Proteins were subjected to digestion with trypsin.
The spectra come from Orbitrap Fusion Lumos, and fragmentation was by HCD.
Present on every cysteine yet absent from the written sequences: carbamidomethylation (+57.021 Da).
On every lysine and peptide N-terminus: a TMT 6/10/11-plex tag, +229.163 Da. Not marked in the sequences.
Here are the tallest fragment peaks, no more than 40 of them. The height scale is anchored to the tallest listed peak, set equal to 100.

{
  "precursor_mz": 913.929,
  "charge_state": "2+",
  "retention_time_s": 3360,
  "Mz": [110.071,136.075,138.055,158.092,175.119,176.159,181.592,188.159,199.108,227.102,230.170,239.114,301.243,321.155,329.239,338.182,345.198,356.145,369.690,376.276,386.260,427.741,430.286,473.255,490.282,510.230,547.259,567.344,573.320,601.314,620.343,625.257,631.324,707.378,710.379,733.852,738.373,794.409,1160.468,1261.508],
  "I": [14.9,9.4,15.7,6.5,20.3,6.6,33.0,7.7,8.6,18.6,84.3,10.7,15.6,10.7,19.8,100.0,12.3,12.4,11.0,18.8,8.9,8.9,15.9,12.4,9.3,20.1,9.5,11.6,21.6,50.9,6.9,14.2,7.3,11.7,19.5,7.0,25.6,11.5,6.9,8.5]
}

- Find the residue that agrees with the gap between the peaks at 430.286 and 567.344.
  The gap comes to 137.058. The residue that fits is histidine (H), residue mass 137.059.

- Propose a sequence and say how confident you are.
  VTHTGQAYDDGDYR (secure)

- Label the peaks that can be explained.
  110.071,H immonium
136.075,Y immonium
158.092,y1-NH3
175.119,y1
230.170,tag ion
301.243,a1
321.155,y2-NH3
329.239,b1
338.182,y2
430.286,b2
510.230,y4
567.344,b3
625.257,y5

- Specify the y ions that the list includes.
  y1, y2, y4 and y5.

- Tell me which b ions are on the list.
  b1, b2 and b3.

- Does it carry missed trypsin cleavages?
  Count: 0.